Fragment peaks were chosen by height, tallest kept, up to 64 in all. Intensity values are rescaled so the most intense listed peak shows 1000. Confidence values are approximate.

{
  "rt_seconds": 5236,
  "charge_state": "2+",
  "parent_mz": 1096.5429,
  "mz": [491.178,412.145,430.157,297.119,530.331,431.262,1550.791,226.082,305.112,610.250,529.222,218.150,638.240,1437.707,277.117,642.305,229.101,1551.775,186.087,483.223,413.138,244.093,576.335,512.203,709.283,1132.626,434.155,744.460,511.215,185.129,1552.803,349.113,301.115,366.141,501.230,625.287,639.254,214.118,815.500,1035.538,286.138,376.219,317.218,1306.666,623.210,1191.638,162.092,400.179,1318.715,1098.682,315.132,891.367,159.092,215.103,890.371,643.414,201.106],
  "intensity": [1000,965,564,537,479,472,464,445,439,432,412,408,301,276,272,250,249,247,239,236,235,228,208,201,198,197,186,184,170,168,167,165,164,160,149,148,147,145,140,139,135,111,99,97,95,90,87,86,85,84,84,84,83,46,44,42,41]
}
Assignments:
  218.150 y2+ +AK
  317.218 y3+ +V
  431.262 y4+ +N
  530.331 y5+ +V
  643.414 y6+ +I
  744.460 y7+ +T
  815.500 y8+ +A
  1191.638 y11+ +DNF
  1306.666 y12+ +D
  1437.707 y13+ +M
  1550.791 y14+ +I
  244.093 b2+ +EN
  315.132 b3+ +A
  430.157 b4+ +D
  529.222 b5+ +V
  642.305 b6+ +I
  226.082 b2-H2O+
  297.119 b3-H2O+
  412.145 b4-H2O+
  511.215 b5-H2O+
  512.203 b5-NH3+
  625.287 b6-NH3+
  501.230 a5+
  186.087 internal-NA
  214.118 internal-VN
  215.103 internal-DV
  286.138 internal-ADV
  301.115 internal-NAD
Interpretation: ENADVIIMDDNFATIVNVAK (90%)
Modified residues: none
Elemental formula: C95H154N24O33S
Precursor mass error: -5.4 ppm
Backbone bonds with an ion: 15 of 19
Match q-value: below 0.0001

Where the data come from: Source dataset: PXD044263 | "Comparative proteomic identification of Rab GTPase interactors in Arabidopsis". Source organism: Arabidopsis thaliana. Sample details: strain: Col-0; material: roots; treatment: naphthyl acetic acid; dose: 5 µM; time: 3 days after treatment (17 days growth); medium: 0.3x Murashige and Skoog, 1% sucrose, liquid; extract: anti-GFP co-immunoprecipitation of crosslinked microsomes. The peptides come from proteins digested with trypsin. Mass spectrometer used: Q Exactive.